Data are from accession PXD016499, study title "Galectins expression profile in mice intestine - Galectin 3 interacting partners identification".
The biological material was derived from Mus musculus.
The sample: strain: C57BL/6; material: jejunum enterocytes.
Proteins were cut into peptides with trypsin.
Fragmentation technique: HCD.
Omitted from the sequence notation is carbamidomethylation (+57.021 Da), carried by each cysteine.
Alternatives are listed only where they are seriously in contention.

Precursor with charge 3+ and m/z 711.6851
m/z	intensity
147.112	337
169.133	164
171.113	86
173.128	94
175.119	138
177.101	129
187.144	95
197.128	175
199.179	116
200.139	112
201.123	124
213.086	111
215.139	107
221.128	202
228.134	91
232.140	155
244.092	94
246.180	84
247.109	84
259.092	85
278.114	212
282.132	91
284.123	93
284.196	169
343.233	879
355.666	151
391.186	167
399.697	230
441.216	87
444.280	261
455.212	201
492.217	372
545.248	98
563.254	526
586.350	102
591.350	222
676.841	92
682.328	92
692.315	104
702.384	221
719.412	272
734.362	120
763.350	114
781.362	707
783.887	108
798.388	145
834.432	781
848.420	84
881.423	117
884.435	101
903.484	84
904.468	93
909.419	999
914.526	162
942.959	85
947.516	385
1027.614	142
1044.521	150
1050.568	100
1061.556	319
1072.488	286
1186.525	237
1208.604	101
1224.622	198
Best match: [Delta:H(2)C(2)]-EGAAHAFAQYNLDQFTPVK
Estimated probability: 90%
PTMs: an acetaldehyde adduct on the N-terminus | Precursor error: +0.4 ppm | Intensity explained: 73% | Cleavages seen: 16 of 18 | Protein's organism: Mus musculus | Order not fixed by the main ion series: E1-G2, A4-H5
Peak annotations: 909.419 [b9], 343.233 [y3], 834.432 [y7], 781.362 [b8], 563.254 [b6], 947.516 [y8], 492.217 [b5], 147.112 [y1], 1061.556 [y9], 1072.488 [b10], 719.412 [y6], 444.280 [y4], 1186.525 [b11], 591.350 [y5], 702.384 [y6-NH3], 278.114 [int YN], 455.212 [b9^2], 1224.622 [y10], 197.128 [int PV], 391.186 [b8^2], 169.133 [int PV-CO], 355.666 [b7^2], 1044.521 [y9-NH3], 881.423 [y15-NH3^2], 763.350 [b8-H2O], 200.139 [int NL-CO], 213.086 [b2], 692.315 [b7-H2O], 545.248 [b6-H2O], 244.092 [int DQ], 284.123 [b3], 676.841 [y11^2], 282.132 [b6^2], 228.134 [int NL], 246.180 [y2]